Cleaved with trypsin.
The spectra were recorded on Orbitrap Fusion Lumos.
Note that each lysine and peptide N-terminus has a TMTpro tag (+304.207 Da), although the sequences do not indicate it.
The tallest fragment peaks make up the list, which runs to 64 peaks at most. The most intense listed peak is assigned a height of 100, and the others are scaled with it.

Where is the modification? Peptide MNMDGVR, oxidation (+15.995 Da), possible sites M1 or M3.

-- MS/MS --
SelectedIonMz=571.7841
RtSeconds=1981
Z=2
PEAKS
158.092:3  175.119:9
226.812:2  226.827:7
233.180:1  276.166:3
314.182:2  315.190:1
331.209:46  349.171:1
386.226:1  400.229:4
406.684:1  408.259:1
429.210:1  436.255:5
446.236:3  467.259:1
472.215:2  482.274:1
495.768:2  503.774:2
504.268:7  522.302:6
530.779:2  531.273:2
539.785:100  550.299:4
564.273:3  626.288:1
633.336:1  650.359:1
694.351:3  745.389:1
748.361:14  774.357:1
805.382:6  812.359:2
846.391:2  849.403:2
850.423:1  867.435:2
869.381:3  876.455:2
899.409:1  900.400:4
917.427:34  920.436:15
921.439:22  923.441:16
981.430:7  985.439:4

It is M3, and not M1, that fits b1 at 436.255 and b2 at 550.299. Assigned site M3: MNM[+15.9949]DGVR.

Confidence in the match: 99%
Peak annotations: 158.092 y1-NH3, 175.119 y1, 314.182 y3-NH3, 331.209 y3, 408.259 a1, 429.210 y4-NH3, 436.255 b1, 446.236 y4, 522.302 a2, 539.785 parent-CH4SO^2, 550.299 b2, 633.336 b3-CH4SO, 748.361 b4-CH4SO, 805.382 b5-CH4SO, 812.359 b4, 869.381 b5